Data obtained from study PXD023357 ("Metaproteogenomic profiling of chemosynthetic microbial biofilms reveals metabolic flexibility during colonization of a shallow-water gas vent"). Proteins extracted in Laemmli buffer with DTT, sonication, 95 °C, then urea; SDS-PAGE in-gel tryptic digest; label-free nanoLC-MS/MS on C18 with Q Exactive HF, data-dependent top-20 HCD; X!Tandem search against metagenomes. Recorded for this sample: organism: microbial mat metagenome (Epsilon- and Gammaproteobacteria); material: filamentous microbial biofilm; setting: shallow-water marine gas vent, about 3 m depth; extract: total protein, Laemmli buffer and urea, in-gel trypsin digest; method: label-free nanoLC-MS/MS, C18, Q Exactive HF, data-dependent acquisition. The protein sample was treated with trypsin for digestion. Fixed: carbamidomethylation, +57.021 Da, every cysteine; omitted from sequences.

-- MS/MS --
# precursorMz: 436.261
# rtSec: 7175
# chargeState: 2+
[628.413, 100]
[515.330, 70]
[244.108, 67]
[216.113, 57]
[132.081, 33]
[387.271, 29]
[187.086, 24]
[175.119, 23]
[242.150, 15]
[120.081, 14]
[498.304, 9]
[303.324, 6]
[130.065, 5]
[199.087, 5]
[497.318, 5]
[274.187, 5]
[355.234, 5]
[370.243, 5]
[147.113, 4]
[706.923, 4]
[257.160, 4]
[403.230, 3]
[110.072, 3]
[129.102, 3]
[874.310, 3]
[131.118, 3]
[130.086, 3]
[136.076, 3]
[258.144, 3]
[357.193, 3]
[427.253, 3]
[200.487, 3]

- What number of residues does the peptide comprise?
  Number of residues: 7.

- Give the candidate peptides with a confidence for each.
  GWLQIVR
Match confidence: secure, 99%

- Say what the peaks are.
  175.119 y1 | 216.113 a2 | 242.150 LQ internal | 244.108 b2 | 257.160 y2-NH3 | 274.187 y2 | 355.234 LQI internal | 357.193 b3 | 370.243 y3-NH3 | 387.271 y3 | 427.253 p-H2O++ | 497.318 y4-H2O | 498.304 y4-NH3 | 515.330 y4 | 628.413 y5

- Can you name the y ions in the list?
  y1, y2, y3, y4 and y5.

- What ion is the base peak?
  m/z 628.413 is y5: the last 5 residues (LQIVR), charge 1+.

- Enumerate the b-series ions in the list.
  b2 and b3.